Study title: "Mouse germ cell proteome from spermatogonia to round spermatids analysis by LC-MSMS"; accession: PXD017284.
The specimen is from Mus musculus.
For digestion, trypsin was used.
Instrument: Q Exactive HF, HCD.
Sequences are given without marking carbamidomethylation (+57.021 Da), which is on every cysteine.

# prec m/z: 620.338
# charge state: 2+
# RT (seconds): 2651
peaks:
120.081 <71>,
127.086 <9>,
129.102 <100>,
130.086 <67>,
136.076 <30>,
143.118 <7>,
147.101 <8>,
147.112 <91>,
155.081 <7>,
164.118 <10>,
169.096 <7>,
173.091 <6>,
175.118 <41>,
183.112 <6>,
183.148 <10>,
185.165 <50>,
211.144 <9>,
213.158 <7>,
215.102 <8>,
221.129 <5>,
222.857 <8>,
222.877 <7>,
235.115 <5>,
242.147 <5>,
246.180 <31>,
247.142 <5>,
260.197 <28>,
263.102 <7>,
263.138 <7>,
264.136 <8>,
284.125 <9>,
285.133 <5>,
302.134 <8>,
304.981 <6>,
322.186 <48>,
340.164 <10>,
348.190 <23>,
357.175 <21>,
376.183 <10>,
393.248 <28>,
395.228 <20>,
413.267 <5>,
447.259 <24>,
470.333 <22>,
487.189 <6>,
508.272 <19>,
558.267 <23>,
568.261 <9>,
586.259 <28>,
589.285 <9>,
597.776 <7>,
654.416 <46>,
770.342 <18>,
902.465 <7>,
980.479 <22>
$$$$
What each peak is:
  147.112 y1+ +K
  260.197 y2+ +I
  470.333 y4+ +PL
  654.416 y6+ +PS
  215.102 b2+ +VD
  302.134 b3+ +S
  586.259 b5+ +FH
  770.342 b7+ +PS
  980.479 b9+ +PL
  129.102 y1-H2O+
  130.086 y1-NH3+
  284.125 b3-H2O+
  558.267 a5+
  395.228 internal-PSPL
  487.189 internal-DSFH
  120.081 imm F
Best hit: VDSFHPSPLIK, 0.99
Modified residues: none
Theoretical neutral mass: 1238.6659 Da
Explained intensity: 52%
Bond coverage: 6 of 10
Organism: Mus musculus
Residues the ladder does not order: V1-D2, F4-H5, P6-S7, P8-L9